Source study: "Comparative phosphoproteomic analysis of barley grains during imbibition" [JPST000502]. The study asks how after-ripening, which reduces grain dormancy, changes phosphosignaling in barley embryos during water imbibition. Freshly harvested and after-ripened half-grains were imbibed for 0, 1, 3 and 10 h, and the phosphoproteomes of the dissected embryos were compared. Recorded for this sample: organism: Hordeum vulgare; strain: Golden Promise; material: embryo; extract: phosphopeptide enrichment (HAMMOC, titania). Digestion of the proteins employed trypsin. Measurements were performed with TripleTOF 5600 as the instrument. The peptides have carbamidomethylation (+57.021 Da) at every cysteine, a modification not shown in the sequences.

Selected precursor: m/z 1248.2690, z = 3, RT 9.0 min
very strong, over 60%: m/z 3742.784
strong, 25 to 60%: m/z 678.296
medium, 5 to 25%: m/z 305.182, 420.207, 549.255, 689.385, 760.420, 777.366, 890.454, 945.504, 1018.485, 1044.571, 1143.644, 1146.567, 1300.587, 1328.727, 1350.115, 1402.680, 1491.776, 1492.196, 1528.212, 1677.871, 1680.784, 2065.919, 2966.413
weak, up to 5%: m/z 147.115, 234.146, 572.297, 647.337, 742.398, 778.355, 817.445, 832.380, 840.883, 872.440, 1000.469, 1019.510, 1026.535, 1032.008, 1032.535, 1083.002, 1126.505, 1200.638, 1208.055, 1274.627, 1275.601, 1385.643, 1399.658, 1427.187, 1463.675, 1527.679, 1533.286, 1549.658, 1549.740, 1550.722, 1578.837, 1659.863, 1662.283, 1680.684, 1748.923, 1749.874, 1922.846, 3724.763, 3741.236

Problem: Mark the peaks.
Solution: 147.115 is y(1) +K | 234.146 is y(2) +S | 305.182 is y(3) +A | 420.207 is y(4) +D | 549.255 is y(5) +E | 678.296 is y(6) +E | 777.366 is y(7) +V | 890.454 is y(8) +L | 1018.485 is y(9) +Q | 1146.567 is y(10) +Q | 1274.627 is y(11) +Q | 1402.680 is y(12) +Q | 1549.740 is y(13) +M[+15.9949] | 1680.784 is y(14) +M | 840.883 is y(14)²⁺ | 2065.919 is y(18) | 1083.002 is y(19)²⁺ +V | 1126.505 is y(20)²⁺ +S | 1208.055 is y(21)²⁺ +Y | 1300.587 is y(23)²⁺ +GQ | 1350.115 is y(24)²⁺ +V | 1399.658 is y(25)²⁺ +V | 1463.675 is y(26)²⁺ +Q | 1492.196 is y(27)²⁺ +G | 689.385 is b(6) | 760.420 is b(7) +A | 817.445 is b(8) +G | 945.504 is b(9) +Q | 1044.571 is b(10) +V | 1143.644 is b(11) +V | 1200.638 is b(12) +G | 1328.727 is b(13) +Q | 1491.776 is b(14) +Y | 1578.837 is b(15) +S | 1677.871 is b(16) +V | 1748.923 is b(17) +A | 2966.413 is b(27) | 872.440 is y(8)-H2O | 1385.643 is y(12)-NH3 | 832.380 is y(14)-NH3²⁺ | 572.297 is b(5)-H2O | 1659.863 is b(16)-H2O | 3742.784 is parent

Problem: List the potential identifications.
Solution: IVTEFVAGQVVGQYSVADQAMM[+15.9949]QQQQLVEEDASK [90%] or IVTEFVAGQVVGQYSVADQAM[+15.9949]MQQQQLVEEDASK [10%]
Too few site-determining ions to place the modification firmly.

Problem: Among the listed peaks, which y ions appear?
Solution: y1, y2, y3, y4, y5, y6, y7, y8, y9, y10, y11, y12, y13, y14, y18, y19, y20, y21, y23, y24, y25, y26 and y27.

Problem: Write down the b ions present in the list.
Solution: b6, b7, b8, b9, b10, b11, b12, b13, b14, b15, b16, b17 and b27.

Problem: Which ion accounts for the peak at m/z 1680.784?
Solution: The ion y(14) gives the peak at m/z 1680.784; it corresponds to the last 14 residues (MMQQQQLVEEDASK), charge 1+.